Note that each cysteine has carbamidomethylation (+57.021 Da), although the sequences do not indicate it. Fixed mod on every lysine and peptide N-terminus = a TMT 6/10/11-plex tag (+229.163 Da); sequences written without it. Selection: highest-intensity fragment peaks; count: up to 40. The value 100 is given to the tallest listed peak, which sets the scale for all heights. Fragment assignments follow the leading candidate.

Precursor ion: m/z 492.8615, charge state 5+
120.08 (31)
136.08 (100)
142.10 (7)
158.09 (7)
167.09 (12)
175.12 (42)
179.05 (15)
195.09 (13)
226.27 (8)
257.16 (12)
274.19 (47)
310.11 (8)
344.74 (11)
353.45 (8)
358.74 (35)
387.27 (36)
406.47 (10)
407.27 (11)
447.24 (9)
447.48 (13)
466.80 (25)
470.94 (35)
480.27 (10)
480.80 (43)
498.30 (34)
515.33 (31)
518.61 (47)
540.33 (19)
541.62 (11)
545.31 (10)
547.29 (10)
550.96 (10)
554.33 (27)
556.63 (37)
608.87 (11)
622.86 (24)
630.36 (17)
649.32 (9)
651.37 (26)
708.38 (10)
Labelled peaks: 175.12 [y1], 274.19 [y2], 387.27 [y3], 515.33 [y4], 630.36 [y5], 358.74 [b2++], 407.27 [b3++], 480.80 [b4++], 554.33 [b5++], 622.86 [b6++], 651.37 [b7++], 480.27 [b8+++], 518.61 [b9+++], 556.63 [b10+++], 649.32 [b12+++], 158.09 [y1-NH3], 257.16 [y2-NH3], 498.30 [y4-NH3], 167.09 [internal HG-CO], 195.09 [internal HG], 310.11 [internal GHD], 120.08 [imm F], 136.08 [imm Y]
ID: KEPFFHGHDNYDQLVR [99%]
PTMs: only the fixed ones; Elemental formula: C107[13C]8H168N28[15N]2O30; Calculated monoisotopic mass: 2459.2752 Da; Matched intensity: 75%; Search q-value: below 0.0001; Organism: Homo sapiens; Order not shown by the fragments: K1-E2

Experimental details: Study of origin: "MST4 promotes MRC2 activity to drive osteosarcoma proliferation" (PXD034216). Sampled organism(s): Homo sapiens. Sample details: strain: SaOS-2; material: osteosarcoma cells; tmt mix: MST4 overexpression and empty vector control, three replicates each. Cleavage enzyme: trypsin. Acquisition: HCD on Orbitrap Fusion.